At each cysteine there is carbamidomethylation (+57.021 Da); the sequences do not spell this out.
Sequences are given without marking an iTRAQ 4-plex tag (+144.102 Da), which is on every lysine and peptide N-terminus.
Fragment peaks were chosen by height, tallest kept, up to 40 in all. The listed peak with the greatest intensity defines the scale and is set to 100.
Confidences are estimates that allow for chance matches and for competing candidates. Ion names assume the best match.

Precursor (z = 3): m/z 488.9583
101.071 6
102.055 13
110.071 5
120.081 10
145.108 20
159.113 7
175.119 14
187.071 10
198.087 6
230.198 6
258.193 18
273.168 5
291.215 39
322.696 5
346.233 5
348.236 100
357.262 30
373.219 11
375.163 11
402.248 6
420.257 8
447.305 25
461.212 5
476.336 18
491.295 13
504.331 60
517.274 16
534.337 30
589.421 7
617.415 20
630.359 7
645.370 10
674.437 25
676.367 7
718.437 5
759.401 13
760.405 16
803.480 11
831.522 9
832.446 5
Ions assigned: 101.07 -> imm. Q, 102.06 -> imm. E, 120.08 -> imm. F, 145.11 -> intact tag, 187.07 -> internal GE, 230.20 -> a1, 258.19 -> b1, 291.22 -> y1, 322.70 -> y5-18^2, 348.24 -> y2, 357.26 -> b2, 447.31 -> y3, 476.34 -> a3, 504.33 -> b3, 534.34 -> y4, 589.42 -> a4, 617.42 -> b4, 645.37 -> y5-17, 674.44 -> b5, 803.48 -> b6
Suggested sequence: LVFLGEQSVGK
Est. probability: 99%
Modifications: only the fixed ones
Chemical formula: C62[13C]6H113N15[15N]2O18
Calculated mass: 1463.8591 Da
Cleavages seen: 10 of 10
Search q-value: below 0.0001
Residues the ladder does not order: none

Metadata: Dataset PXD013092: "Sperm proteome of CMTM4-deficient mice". Organism: Mus musculus. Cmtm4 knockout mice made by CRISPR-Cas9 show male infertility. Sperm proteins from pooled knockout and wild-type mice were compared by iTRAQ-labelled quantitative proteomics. The sample: material: sperm; itraq mix: Cmtm4 knockout and wild type. Digested with trypsin. Note that the instrument was Q Exactive.